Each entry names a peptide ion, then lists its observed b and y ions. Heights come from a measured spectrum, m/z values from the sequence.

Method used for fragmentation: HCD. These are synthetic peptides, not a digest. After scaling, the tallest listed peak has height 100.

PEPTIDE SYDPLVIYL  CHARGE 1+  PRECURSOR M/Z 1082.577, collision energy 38
peak 251.103 37 "b2"; peak 295.165 17 "y2"; peak 366.130 100 "b3"; peak 463.182 60 "b4";
peak 576.266 36 "b5"; peak 675.335 23 "b6"

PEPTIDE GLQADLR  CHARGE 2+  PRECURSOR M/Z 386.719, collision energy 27
peak 171.113 20 "b2"; peak 175.119 15 "y1"; peak 237.637 1 "y4 2+"; peak 288.203 100 "y2";
peak 299.171 5 "b3"; peak 301.666 4 "y5 2+"; peak 358.208 1 "y6 2+"; peak 370.208 1 "b4";
peak 403.230 18 "y3"; peak 474.267 37 "y4"; peak 485.235 1 "b5"; peak 602.326 68 "y5"

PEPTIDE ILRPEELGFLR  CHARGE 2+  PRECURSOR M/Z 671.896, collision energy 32
peak 175.119 55 "y1"; peak 227.175 10 "b2"; peak 288.203 4 "y2"; peak 383.277 35 "b3";
peak 454.764 3 "b8 2+"; peak 480.761 12 "y8 2+"; peak 492.293 3 "y4"; peak 528.298 4 "b9 2+";
peak 558.812 12 "y9 2+"; peak 605.377 19 "y5"; peak 609.372 10 "b5"; peak 615.354 8 "y10 2+";
peak 734.420 15 "y6"; peak 738.414 20 "b6"; peak 851.499 5 "b7"; peak 863.462 5 "y7";
peak 908.520 25 "b8"; peak 960.515 100 "y8"; peak 1055.588 34 "b9"; peak 1168.672 21 "b10"

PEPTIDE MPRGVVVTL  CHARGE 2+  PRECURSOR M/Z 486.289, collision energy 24
peak 132.102 18 "y1"; peak 233.150 70 "y2"; peak 320.684 3 "b6 2+"; peak 332.218 5 "y3";
peak 370.218 9 "b7 2+"; peak 385.202 1 "b3"; peak 420.742 26 "b8 2+"; peak 431.286 1 "y4";
peak 541.292 4 "b5"; peak 640.360 26 "b6"; peak 739.428 100 "b7"; peak 743.477 1 "y7";
peak 840.476 31 "b8"

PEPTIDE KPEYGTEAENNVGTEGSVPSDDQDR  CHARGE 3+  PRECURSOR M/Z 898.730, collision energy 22
peak 175.119 2 "y1"; peak 416.675 27 "y7 2+"; peak 466.209 2 "y8 2+"; peak 533.231 2 "y4";
peak 602.757 4 "y11 2+"; peak 617.273 9 "b11 2+"; peak 653.281 2 "y12 2+"; peak 666.807 11 "b12 2+";
peak 681.792 3 "y13 2+"; peak 731.326 3 "y14 2+"; peak 735.290 3 "y6"; peak 745.842 3 "b14 2+";
peak 805.373 2 "b7"; peak 810.363 7 "b15 2+"; peak 832.343 100 "y7"; peak 838.874 5 "b16 2+";
peak 845.369 3 "y16 2+"; peak 876.410 2 "b8"; peak 882.390 11 "b17 2+"; peak 931.412 9 "y8";
peak 931.924 11 "b18 2+"; peak 1018.444 5 "y9"; peak 1075.465 15 "y10"; peak 1204.508 9 "y11";
peak 1233.538 5 "b11"; peak 1305.555 2 "y12"; peak 1332.607 7 "b12"; peak 1362.577 13 "y13"

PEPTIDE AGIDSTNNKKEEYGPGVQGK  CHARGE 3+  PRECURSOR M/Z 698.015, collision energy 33
peak 129.066 19 "b2"; peak 147.113 23 "y1"; peak 204.134 57 "y2"; peak 216.134 7 "y4 2+";
peak 242.150 29 "b3"; peak 332.193 55 "y3"; peak 357.177 37 "b4"; peak 431.261 9 "y4";
peak 444.209 10 "b5"; peak 488.283 10 "y5"; peak 545.257 10 "b6"; peak 585.336 66 "y6";
peak 596.304 10 "y11 2+"; peak 642.357 83 "y7"; peak 644.312 14 "b12 2+"; peak 717.373 11 "y13 2+";
peak 774.394 16 "y14 2+"; peak 805.420 38 "y8"; peak 824.918 27 "y15 2+"; peak 868.434 47 "y16 2+";
peak 925.948 100 "y17 2+"; peak 934.463 20 "y9"; peak 1011.000 13 "y19 2+"; peak 1063.505 20 "y10";
peak 1191.600 22 "y11"